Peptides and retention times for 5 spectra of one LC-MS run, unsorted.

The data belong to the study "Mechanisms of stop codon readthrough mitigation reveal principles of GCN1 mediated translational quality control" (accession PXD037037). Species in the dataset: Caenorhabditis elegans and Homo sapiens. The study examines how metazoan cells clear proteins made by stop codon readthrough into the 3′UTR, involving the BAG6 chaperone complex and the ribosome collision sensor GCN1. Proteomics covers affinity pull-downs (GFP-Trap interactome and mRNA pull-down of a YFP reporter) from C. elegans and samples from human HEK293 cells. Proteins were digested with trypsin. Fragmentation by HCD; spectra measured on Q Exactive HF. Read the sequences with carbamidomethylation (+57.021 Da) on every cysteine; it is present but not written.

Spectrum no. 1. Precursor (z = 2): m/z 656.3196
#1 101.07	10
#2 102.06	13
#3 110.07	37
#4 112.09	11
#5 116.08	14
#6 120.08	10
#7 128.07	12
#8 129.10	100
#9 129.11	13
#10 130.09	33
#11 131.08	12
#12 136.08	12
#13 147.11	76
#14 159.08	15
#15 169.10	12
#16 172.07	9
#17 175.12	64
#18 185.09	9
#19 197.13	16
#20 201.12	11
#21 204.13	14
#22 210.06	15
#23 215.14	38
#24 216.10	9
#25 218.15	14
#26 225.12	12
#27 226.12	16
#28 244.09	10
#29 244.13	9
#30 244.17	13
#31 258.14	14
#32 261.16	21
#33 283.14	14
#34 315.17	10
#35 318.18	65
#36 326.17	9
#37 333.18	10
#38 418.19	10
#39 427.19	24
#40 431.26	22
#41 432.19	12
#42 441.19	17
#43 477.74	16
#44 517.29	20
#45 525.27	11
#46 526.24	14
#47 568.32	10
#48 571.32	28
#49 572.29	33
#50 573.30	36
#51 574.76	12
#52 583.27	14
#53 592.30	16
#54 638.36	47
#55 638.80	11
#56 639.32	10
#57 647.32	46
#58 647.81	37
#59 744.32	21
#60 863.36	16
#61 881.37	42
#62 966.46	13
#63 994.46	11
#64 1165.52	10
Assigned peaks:
ion	m/z
y1-H2O+	129.10
y1+	147.11
y3+	318.18
precursor-H2O++	647.32
b7+	881.37
a2+	215.14
H immonium	110.07
precursor-NH3++	647.81
y1-NH3+	130.09
y4+	431.26
b6+	744.32
y2+	261.16
b7++	441.19
b7-H2O+	863.36
y8++	477.74
b10++	583.27
b9++	526.24
a1+	102.06
a8+	966.46
R immonium	129.11
b2-H2O+	225.12
b10-NH3++	574.76
b7-H2O++	432.19
b8+	994.46
R-NH3 immonium	112.09
y5+	568.32
b10+	1165.52
GN internal	172.07
y2-NH3+	244.13
First choice: ELDDRDHIGNK, firm
Eluted at 19.9 min

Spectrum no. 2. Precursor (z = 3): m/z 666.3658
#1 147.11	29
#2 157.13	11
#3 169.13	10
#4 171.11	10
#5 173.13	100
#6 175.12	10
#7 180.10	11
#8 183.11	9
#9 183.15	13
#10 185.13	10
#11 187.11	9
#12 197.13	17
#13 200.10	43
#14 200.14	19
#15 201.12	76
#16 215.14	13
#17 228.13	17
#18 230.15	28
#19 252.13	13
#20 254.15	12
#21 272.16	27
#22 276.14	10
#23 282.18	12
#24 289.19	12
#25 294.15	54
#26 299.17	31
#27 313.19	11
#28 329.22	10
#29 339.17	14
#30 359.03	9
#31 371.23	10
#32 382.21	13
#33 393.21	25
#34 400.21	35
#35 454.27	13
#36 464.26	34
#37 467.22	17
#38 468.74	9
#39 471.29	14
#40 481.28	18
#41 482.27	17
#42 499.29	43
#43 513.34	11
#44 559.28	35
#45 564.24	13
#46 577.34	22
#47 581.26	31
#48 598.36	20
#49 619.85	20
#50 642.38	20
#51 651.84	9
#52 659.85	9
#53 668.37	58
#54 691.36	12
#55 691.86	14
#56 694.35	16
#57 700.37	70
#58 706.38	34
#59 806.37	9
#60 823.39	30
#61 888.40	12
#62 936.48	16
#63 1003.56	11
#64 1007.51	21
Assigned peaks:
ion	m/z
a2+	173.13
b2+	201.12
y13++	700.37
y13-CH4SO++	668.37
y2+	294.15
AQ internal	200.10
b5+	499.29
y4+	464.26
y6+	706.38
AQV internal	299.17
PPGSQN internal	581.26
y1+	147.11
y2-CH4SO+	230.15
b3+	272.16
y3+	393.21
y5+	577.34
y12-CH4SO++	619.85
b6+	598.36
y6-CH4SO+	642.38
QV-CO internal	200.14
b5-H2O+	481.28
QV internal	228.13
PPGSQ internal	467.22
b5-NH3+	482.27
VP internal	197.13
a5+	471.29
y13-NH3++	691.86
PPGS internal	339.17
PPG internal	252.13
b4-H2O+	382.21
y13-H2O++	691.36
b3-H2O+	254.15
LAQ internal	313.19
LA-CO internal	157.13
y5-CH4SO+	513.34
LA internal	185.13
VP-CO internal	169.13
AV internal	171.11
y3-CH4SO+	329.22
y2-H2O+	276.14
b2-H2O+	183.11
y12++	651.84
First choice: SLAQVVPPGSQNIEIAVM[Oxidation]K, firm
Eluted at 127.3 min

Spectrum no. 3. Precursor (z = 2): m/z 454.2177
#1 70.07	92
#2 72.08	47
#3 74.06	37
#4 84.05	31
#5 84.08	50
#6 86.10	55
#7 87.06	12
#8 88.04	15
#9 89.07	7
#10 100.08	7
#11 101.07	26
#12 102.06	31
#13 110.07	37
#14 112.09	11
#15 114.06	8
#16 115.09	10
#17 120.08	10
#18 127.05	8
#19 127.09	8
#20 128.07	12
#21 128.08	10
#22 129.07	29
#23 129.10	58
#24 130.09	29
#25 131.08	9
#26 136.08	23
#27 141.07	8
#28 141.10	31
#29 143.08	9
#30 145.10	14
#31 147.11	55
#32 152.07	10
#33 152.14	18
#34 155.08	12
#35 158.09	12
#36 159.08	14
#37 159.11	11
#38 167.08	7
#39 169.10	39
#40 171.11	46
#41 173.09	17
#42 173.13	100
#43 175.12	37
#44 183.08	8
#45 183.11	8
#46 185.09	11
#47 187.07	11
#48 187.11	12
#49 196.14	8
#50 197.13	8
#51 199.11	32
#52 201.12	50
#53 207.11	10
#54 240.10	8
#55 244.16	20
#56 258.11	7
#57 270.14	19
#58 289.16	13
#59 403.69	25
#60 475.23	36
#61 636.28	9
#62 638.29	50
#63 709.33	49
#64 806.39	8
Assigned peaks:
ion	m/z
P immonium	70.07
y6+	638.29
y7+	709.33
a2+	171.11
a1+	74.06
y1+	175.12
y5+	475.23
b2+	199.11
E-H2O immonium	84.05
E immonium	102.06
y8++	403.69
Y immonium	136.08
b3+	270.14
y3+	289.16
y1-NH3+	158.09
R-NH3 immonium	112.09
y8+	806.39
First choice: TPAYGEGGR, firm
Eluted at 18.6 min

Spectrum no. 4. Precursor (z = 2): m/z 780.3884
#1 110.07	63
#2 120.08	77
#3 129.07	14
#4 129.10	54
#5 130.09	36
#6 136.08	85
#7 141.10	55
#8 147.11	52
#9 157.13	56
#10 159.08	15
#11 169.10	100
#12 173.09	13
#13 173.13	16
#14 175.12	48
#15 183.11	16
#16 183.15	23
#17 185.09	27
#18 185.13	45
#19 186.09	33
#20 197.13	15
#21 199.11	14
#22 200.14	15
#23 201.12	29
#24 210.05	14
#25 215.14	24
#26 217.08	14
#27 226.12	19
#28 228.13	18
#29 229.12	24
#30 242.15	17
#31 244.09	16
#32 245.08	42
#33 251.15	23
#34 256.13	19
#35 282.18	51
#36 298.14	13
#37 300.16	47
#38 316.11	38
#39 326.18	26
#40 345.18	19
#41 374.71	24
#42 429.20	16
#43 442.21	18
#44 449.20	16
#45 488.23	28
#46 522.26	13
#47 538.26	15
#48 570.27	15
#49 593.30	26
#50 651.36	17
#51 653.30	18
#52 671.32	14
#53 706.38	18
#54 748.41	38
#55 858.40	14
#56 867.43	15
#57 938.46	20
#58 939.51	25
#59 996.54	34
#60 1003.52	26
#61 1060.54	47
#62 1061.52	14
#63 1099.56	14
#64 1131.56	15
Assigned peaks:
ion	m/z
a2+	157.13
y1-H2O+	129.10
y1+	147.11
y10+	1060.54
b3+	300.16
b2+	185.13
DEA internal	316.11
y1-NH3+	130.09
y10-CH4SO+	996.54
y9+	1003.52
y5+	593.30
y9-CH4SO+	939.51
AGP internal	226.12
y6+	706.38
b4+	429.20
y11+	1131.56
PAE internal	298.14
y4+	522.26
First choice: ALDEAGPAEIAEM[Oxidation]VK, firm
Eluted at 103.1 min

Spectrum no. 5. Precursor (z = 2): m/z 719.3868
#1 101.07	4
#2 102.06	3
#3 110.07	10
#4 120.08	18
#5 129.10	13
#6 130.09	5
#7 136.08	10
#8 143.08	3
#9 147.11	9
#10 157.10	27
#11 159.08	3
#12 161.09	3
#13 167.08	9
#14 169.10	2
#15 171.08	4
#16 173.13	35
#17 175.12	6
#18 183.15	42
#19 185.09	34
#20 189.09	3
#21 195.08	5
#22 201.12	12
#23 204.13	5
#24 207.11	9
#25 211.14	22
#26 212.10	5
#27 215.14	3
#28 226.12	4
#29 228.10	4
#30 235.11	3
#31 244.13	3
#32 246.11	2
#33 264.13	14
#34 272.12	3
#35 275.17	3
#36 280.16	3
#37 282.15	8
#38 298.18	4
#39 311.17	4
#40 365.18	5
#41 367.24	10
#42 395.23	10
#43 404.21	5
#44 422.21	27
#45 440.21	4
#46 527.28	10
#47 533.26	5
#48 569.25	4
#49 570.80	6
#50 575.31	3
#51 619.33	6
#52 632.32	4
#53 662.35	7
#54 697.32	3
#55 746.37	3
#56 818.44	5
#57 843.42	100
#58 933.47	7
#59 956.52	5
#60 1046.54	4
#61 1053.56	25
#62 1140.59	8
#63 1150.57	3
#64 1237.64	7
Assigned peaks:
ion	m/z
y8+	843.42
IP-CO internal	183.15
a2+	173.13
PS internal	185.09
y8++	422.21
PS-CO internal	157.10
y10+	1053.56
IP internal	211.14
PSP-H2O internal	264.13
y1-H2O+	129.10
b2+	201.12
IPSP internal	395.23
y10++	527.28
y1+	147.11
PS-H2O internal	167.08
y11+	1140.59
PSP internal	282.15
y12+	1237.64
y12++	619.33
y11++	570.80
y4+	404.21
PN internal	212.10
y1-NH3+	130.09
y5+	533.26
y9+	956.52
y6+	632.32
b3+	298.18
PNVEE internal	569.25
PNV internal	311.17
PNVE internal	440.21
y3+	275.17
y7+	746.37
E immonium	102.06
b3-H2O+	280.16
First choice: SIPSPIPNVEEGAK, firm
Eluted at 99.5 min